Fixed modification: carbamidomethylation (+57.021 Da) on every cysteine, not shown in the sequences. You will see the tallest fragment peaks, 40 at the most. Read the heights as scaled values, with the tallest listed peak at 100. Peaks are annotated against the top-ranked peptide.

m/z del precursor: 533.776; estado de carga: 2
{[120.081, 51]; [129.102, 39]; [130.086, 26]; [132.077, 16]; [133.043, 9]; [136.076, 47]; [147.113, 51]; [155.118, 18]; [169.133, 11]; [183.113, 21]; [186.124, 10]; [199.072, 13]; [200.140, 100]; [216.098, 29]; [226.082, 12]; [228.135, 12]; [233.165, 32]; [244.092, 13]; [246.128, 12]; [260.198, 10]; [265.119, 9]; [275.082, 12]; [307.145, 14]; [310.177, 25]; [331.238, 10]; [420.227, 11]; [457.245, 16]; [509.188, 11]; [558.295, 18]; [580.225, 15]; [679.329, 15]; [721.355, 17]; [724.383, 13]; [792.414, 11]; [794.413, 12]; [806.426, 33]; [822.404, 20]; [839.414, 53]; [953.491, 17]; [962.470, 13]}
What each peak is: 147.113 is y1 +K | 260.198 is y2 +I | 331.238 is y3 +A | 724.383 is y6 +TYE | 839.414 is y7 +D | 228.135 is b2 +NI | 129.102 is y1-H2O | 130.086 is y1-NH3 | 200.140 is a2 | 509.188 is int DTYE | 136.076 is Y immonium
Proposed peptide: NIDTYEAIK
Reliability: high, 99%
Modifications: none
Molecular formula: C47H75N11O17
Theoretical neutral mass: 1065.5342 Da
Matched intensity: 42%
Bond coverage: 5 of 8
Residues whose order the peaks leave open: N1-I2, T4-E6

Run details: Digestion enzyme: trypsin. The method of fragmentation was HCD.